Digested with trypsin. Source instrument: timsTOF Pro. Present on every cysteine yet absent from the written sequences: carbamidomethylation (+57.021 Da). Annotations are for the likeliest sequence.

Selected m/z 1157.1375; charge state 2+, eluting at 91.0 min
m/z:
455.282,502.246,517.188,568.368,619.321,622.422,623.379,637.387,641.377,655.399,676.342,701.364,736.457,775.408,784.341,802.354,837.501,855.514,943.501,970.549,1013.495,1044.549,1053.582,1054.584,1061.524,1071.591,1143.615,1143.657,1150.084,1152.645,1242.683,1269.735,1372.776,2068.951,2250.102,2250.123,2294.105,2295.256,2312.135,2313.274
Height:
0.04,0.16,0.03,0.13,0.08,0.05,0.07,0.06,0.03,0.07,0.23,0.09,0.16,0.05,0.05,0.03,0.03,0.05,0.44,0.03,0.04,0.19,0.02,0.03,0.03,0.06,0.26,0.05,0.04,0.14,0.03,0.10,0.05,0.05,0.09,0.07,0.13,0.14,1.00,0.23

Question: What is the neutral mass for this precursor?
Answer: 2312.260 Da, calculated as (m/z − 1.00728) × 2.

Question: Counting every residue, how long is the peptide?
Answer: Residue count: 22.

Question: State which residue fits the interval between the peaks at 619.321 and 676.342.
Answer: Here the gap is 57.021, a match for glycine (G) with its residue mass of 57.021.

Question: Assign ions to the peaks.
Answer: 943.501 [y(9)] | 1143.615 [y(11)] | 676.342 [y(6)] | 2313.274 [precursor] | 1044.549 [y(10)] | 736.457 [b(7)-18] | 1152.645 [b(11)-18] | 568.368 [b(5)] | 1269.735 [b(12)] | 619.321 [y(5)] | 655.399 [b(6)] | 637.387 [b(6)-18] | 1071.591 [b(10)] | 855.514 [b(8)] | 775.408 [y(7)] | 455.282 [b(4)] | 837.501 [b(8)-18] | 1242.683 [y(12)] | 970.549 [b(9)] | 1054.584 [b(10)-18+i] | 1053.582 [b(10)-18]

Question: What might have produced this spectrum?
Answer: ELVLLSVTDTVVTPAVGPM[+15.9949]ISR (99%)

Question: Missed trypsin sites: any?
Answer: Count: 0.

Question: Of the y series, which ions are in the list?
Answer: y5, y6, y7, y9, y10, y11 and y12.

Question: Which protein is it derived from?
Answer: Vitellogenin 3, phosvitinless (vtg3, A0A8C7M1J7, Oncorhynchus mykiss), residues 261 to 282; it is shared, with other genes numbering 3.